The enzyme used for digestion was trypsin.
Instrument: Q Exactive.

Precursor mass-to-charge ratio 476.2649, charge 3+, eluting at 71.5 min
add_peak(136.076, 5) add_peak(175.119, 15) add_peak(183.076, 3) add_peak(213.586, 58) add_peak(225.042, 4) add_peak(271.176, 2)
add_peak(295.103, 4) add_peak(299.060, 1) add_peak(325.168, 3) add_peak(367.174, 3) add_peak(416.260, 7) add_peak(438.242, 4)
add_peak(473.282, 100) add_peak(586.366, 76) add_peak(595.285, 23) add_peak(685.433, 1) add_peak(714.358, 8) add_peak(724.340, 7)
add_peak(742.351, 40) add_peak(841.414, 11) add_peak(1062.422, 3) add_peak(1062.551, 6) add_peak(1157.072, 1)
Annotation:
175.119	y1
473.282	y4
586.366	y5
685.433	y6
367.174	b4
595.285	b6
742.351	b7
841.414	b8
724.340	b7-H2O
714.358	a7
Assignment: AGTHVEFVLAQVR
Match probability: 0.99
Runners-up: none
Modifications: none
Precursor mass error: +0.0 ppm
Bond coverage: 6 of 12
Residues the ladder does not order: A1-H4, V5-E6, A10-V12